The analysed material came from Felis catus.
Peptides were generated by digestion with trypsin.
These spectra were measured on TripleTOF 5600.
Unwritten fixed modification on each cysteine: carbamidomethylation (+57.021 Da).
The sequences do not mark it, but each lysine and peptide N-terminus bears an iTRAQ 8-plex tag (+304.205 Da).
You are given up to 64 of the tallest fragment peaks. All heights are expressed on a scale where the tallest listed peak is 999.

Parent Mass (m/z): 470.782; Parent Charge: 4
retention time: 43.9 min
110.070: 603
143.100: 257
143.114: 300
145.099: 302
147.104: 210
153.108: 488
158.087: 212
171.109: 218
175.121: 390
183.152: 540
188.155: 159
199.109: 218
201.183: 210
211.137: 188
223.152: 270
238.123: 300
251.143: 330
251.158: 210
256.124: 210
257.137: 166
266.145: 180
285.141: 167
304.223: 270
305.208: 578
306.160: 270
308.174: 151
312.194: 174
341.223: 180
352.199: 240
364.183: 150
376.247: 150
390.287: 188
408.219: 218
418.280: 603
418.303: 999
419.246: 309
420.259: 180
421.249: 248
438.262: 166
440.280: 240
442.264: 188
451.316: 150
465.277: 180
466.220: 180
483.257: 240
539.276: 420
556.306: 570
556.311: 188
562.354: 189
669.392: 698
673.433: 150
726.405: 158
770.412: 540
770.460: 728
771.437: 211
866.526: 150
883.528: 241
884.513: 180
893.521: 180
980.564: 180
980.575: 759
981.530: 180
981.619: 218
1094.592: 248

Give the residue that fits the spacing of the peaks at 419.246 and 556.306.
With a residue mass of 137.059, histidine (H) matches the gap of 137.060.

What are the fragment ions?
- H immonium, 110.070
- y1+, 175.121
- y2+, 306.160
- internal-PLT, 312.194
- internal-TLH, 352.199
- b1+, 418.303
- y3+, 419.246
- y7++, 442.264
- internal-PTGIN, 483.257
- y4-NH3+, 539.276
- y4+, 556.306
- y5+, 669.392
- b4+, 673.433
- y7+, 883.528
- y8+, 980.575

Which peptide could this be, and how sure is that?
LPTGINPLTLHIMR
How sure: almost certain, 99%

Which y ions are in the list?
y1, y2, y3, y4, y5, y7 and y8.